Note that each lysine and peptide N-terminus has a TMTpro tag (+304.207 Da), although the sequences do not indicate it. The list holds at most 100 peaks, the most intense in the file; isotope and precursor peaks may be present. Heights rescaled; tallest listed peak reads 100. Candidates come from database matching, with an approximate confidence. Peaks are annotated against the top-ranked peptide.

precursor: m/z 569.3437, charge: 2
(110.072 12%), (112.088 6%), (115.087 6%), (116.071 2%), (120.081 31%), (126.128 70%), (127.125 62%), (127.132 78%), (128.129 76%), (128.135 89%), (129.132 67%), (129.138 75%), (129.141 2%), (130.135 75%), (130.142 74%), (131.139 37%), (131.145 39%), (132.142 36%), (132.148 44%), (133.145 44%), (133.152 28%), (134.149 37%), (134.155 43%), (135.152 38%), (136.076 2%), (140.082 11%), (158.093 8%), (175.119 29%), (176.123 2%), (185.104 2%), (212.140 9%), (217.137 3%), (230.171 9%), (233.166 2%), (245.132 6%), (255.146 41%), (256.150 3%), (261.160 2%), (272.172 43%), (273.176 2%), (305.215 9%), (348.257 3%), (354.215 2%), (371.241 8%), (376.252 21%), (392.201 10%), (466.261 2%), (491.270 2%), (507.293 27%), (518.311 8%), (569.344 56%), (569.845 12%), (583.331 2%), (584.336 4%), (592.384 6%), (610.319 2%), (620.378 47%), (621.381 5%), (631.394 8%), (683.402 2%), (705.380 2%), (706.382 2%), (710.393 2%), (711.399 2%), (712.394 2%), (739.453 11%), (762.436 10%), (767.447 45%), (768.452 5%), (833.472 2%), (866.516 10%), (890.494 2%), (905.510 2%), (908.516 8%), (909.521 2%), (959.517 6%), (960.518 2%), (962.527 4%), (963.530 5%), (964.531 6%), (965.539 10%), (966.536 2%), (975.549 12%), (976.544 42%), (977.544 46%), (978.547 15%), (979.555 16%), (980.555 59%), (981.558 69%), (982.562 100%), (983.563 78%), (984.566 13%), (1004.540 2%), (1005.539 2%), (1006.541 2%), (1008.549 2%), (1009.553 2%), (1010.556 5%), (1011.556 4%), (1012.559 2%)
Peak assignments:
175.119,y1
272.172,y2
371.241,y3
518.311,y4
631.394,y5
762.436,y6
376.252,b1
507.293,b2
620.378,b3
767.447,b4
866.516,b5
158.093,y1-17
255.146,y2-17
354.215,y3-17
348.257,a1
592.384,a3
739.453,a4
569.344,precursor(2+)
392.201,int MLF
491.270,int MLFV
112.088,imm(R-17)
120.081,imm(F)
305.215,cleaved tag
126.128,reporter
127.125,reporter
127.132,reporter
128.129,reporter
128.135,reporter
129.132,reporter
129.138,reporter
129.141,reporter
130.135,reporter
130.142,reporter
131.139,reporter
131.145,reporter
132.142,reporter
132.148,reporter
133.145,reporter
133.152,reporter
134.149,reporter
134.155,reporter
135.152,reporter
176.123,y1 isotope
256.150,y2-17 isotope
273.176,y2 isotope
569.845,precursor(2+) isotope
621.381,b3 isotope
768.452,b4 isotope
Peptide call: AMLFVPR - firm, 99%
Modified residues: only the fixed ones | Molecular formula: C47[13C]7H89N11[15N]2O11S | Monoisotopic mass: 1136.6701 Da | Mass error: +2.4 ppm | Intensity explained: 71% | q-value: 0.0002 | From protein: Xaa-Pro aminopeptidase 3 (Xpnpep3, B7ZMP1) | Protein's organism: Mus musculus | Measured neutral mass: 1136.673 Da | Residues whose order the peaks leave open: none

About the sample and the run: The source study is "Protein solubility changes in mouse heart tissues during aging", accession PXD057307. Species of origin: Mus musculus. Sample conditions: material: heart tissue; fraction: 40. The enzyme used for digestion was trypsin. How were the spectra acquired? On Q Exactive HF, using HCD.